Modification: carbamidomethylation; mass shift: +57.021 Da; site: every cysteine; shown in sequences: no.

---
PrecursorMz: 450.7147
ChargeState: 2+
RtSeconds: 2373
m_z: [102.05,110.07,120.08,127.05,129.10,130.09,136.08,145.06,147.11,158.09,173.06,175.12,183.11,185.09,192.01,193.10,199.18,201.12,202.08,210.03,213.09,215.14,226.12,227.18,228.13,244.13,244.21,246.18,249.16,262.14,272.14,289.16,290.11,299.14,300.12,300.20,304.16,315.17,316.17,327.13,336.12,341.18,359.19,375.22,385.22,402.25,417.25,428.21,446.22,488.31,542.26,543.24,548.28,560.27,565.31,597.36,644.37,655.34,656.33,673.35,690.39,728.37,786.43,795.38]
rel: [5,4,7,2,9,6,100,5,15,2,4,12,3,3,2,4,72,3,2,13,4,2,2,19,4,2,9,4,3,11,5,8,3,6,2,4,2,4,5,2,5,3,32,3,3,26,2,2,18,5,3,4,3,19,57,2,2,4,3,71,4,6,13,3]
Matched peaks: y1 (175.12); y2 (289.16); y3 (402.25); y4 (565.31); y5 (728.37); b2 (173.06); b3 (336.12); y1-NH3 (158.09); y2-NH3 (272.14); y3-NH3 (385.22); y4-NH3 (548.28); a2 (145.06); immonium Y (136.08)
Assignment: DGYYLNR
Estimated probability: 0.99
Not ruled out: none in contention
Calculated monoisotopic mass: 899.4137 Da | Precursor mass error: +1.2 ppm | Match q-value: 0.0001 | Precursor neutral mass: 899.415 Da

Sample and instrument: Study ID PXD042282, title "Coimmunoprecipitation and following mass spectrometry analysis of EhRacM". The specimen is from Entamoeba histolytica HM-1:IMSS. Conditions of this sample: strain: HM-1:IMSS; material: trophozoites; genotype: empty vector (pEhEx-HA mock); treatment: DSP crosslinking; medium: BIS medium; extract: anti-HA co-immunoprecipitation eluate. Proteins were subjected to digestion with trypsin. The spectra were recorded on Orbitrap Fusion Lumos.